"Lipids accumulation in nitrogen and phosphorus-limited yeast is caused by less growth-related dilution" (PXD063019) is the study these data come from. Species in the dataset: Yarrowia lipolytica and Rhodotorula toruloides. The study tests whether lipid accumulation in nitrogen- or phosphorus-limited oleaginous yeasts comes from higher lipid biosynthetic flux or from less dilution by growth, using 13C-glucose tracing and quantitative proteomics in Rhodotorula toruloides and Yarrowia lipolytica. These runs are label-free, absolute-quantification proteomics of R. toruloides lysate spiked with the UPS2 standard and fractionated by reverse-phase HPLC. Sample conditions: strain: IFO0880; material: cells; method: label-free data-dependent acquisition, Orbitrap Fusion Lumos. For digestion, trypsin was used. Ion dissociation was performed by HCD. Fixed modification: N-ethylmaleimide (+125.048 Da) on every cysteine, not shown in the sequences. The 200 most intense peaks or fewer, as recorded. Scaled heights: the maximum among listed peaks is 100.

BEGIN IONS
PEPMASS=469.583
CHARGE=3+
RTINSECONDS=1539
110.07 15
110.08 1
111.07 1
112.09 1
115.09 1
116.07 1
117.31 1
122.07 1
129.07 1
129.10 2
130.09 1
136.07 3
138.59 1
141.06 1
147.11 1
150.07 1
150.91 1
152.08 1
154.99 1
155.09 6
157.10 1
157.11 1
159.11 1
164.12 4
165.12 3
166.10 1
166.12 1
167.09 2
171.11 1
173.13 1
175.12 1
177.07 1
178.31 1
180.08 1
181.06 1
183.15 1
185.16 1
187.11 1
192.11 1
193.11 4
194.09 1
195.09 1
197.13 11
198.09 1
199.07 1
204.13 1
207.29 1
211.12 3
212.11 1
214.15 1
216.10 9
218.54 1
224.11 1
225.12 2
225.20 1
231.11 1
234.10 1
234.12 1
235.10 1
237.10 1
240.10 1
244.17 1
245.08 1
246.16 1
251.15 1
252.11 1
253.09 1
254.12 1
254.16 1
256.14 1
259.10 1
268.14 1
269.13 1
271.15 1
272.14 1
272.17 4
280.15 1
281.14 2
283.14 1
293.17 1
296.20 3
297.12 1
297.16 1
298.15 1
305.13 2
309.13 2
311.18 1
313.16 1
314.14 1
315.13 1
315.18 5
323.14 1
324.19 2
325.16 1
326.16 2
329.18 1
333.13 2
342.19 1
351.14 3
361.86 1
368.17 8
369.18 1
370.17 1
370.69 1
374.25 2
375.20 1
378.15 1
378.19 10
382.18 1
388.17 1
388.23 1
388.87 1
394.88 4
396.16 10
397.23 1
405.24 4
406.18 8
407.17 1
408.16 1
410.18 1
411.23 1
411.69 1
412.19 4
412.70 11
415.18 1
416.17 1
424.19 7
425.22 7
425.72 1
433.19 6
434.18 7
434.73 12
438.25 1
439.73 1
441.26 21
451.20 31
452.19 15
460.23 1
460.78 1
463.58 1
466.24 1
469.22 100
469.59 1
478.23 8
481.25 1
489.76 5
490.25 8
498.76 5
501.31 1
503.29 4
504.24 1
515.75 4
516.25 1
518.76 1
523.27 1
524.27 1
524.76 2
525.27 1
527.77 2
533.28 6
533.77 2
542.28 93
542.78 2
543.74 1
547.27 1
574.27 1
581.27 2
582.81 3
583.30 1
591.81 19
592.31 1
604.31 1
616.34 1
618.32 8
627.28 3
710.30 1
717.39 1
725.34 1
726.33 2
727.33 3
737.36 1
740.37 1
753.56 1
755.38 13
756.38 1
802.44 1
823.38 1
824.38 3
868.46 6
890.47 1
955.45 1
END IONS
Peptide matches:
#1 [-18.0106]-ELVSQIHDEARK - 70%
#2 something unlisted - 30%
Assignments:
- imm(H), 110.07
- imm(H) 13C, 111.07
- imm(R-NH3), 112.09
- y1-H2O, 129.10
- y1-NH3, 130.09
- y1, 147.11
- int VS-CO, 159.11
- int VS, 187.11
- a2, 197.13
- int SQ-H2O, 198.09
- int SQ, 216.10
- b2, 225.12
- int DE, 245.08
- int IH, 251.15
- int HD, 253.09
- a3, 296.20
- b3, 324.19
- int SQI, 329.18
- y9+++, 361.86
- y6-H2O++, 369.18
- y3, 374.25
- y6++, 378.19
- y10+++, 394.88
- y7++, 434.73
- precursor-H2O+++, 463.58
- int SQIH, 466.24
- precursor+++, 469.59
- y8-H2O++, 489.76
- y8-NH3++, 490.25
- y8++, 498.76
- y4, 503.29
- y9-H2O++, 533.28
- y9-NH3++, 533.77
- y9++, 542.28
- y9++ 13C, 542.78
- y10-H2O++, 582.81
- y10-NH3++, 583.30
- y10++, 591.81
- y10++ 13C, 592.31
- y5, 618.32
- y6, 755.38
- y6 13C, 756.38
- y7, 868.46